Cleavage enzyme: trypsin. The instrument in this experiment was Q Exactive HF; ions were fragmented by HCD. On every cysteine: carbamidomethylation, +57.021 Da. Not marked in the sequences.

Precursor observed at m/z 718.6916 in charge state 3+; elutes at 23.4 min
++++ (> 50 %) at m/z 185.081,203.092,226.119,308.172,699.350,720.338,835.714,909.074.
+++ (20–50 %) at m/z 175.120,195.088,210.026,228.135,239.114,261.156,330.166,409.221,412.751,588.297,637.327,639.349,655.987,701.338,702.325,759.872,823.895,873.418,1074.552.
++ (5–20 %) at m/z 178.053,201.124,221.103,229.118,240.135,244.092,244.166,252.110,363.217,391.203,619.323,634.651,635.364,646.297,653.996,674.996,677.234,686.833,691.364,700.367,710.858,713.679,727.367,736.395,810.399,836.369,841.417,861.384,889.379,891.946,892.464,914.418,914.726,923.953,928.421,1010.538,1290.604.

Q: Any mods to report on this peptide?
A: Yes, specifically oxidation on M16.

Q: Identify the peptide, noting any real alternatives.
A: IGHTVEVQDTPENRGM[Oxidation]INK - confident

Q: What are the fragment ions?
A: 261.156 (y2), 308.172 (b3), 330.166 (internal TVE), 391.203 (b4-H2O), 409.221 (b4), 588.297 (y10++), 619.323 (b6-H2O), 637.327 (b6), 701.338 (y12-NH3++), 702.325 (b13-NH3++), 736.395 (b7), 823.895 (y14++), 873.418 (y15++), 923.953 (y16++), 1010.538 (y9-CH4SO), 1074.552 (y9), 1290.604 (y11)

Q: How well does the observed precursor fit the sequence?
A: The error is -0.3 ppm, given a calculated m/z of 718.6918.